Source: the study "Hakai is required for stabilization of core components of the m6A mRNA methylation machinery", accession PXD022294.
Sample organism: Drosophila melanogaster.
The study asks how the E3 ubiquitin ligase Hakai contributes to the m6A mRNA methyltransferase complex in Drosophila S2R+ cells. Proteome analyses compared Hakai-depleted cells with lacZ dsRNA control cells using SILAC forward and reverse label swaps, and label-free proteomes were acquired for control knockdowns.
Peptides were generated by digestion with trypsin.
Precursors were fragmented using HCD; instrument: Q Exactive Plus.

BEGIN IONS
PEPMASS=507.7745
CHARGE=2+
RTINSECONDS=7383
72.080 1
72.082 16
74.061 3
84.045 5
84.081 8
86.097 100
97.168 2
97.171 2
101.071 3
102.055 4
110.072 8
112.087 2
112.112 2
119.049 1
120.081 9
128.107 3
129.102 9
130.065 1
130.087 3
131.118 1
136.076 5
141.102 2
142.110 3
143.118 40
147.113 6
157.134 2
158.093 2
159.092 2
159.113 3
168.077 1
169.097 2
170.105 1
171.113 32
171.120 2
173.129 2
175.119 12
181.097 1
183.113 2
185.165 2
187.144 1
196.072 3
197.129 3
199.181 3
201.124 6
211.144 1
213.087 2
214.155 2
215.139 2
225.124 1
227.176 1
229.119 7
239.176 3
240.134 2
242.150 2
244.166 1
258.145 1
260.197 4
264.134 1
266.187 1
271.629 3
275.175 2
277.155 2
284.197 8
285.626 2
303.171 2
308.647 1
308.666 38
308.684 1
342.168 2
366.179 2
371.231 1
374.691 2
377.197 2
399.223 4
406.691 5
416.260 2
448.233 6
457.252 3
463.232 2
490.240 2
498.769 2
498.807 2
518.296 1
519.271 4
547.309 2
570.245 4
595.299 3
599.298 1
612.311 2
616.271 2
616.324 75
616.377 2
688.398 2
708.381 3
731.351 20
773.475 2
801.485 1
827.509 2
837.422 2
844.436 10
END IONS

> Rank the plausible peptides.
GLLDPAAMAR (prob. 0.99)

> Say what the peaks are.
86.097 is imm(L/I) | 112.087 is imm(R-NH3) | 141.102 is internal-PA-CO | 143.118 is a2+ | 158.093 is y1-NH3+ | 169.097 is internal-PA | 171.113 is b2+ | 175.119 is y1+ | 199.181 is internal-LL-CO | 201.124 is internal-LD-CO | 213.087 is internal-DP | 227.176 is internal-LL | 229.119 is internal-LD | 240.134 is internal-PAA | 266.187 is b3-H2O+ | 284.197 is b3+ | 308.666 is y6++ | 366.179 is y7++ | 371.231 is a4+ | 377.197 is y3+ | 399.223 is b4+ | 448.233 is y4+ | 498.769 is precursor-H2O++ | 519.271 is y5+ | 599.298 is y6-NH3+ | 616.324 is y6+ | 731.351 is y7+ | 844.436 is y8+

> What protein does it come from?
Phosphoribosylformylglycinamidine synthase (Pfas, P35421), residues 740 to 749.

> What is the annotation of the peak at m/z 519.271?
m/z 519.271 is y5+: the last 5 residues (AAMAR), charge 1+.

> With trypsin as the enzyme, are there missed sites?
Count: 0.

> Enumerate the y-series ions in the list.
y1, y3, y4, y5, y6, y7 and y8.